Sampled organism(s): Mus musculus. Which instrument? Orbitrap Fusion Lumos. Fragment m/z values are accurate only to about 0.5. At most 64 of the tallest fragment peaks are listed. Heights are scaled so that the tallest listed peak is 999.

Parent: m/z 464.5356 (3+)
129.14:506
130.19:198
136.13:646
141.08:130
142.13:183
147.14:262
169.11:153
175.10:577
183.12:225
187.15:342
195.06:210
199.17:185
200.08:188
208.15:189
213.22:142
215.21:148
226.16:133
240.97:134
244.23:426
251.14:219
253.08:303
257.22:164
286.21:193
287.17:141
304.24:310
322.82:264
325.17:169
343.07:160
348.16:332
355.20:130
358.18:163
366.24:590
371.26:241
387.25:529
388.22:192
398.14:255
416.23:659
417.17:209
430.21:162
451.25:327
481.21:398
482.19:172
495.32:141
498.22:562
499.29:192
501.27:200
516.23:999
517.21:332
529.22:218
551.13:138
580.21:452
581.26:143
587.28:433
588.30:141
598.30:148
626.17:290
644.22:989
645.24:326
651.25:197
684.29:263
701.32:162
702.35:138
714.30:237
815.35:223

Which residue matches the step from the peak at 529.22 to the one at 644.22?
The difference is 115.00, which corresponds to aspartate (D), residue mass 115.03.

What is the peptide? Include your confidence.
* YDHLDPAEM[+15.9949]ER | 0.99

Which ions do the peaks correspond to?
136.13 is imm(Y); 175.10 is y1; 251.14 is a2; 286.21 is y2-H2O; 304.24 is y2; 322.82 is b5++; 371.26 is b6++; 416.23 is b3; 417.17 is b3 isotope; 451.25 is y3; 529.22 is b4; 580.21 is y4; 581.26 is y4 isotope; 644.22 is b5; 645.24 is b5 isotope; 651.25 is y5

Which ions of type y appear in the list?
y1, y2, y3, y4 and y5.

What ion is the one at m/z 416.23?
The ion observed at m/z 416.23 is b3. It represents the first 3 residues (YDH), charge 1+.

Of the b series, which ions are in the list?
b3, b4, b5 and b6.

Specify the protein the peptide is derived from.
Heat shock 70 kDa protein 4L (Hspa4l, P48722), residues 726 to 736.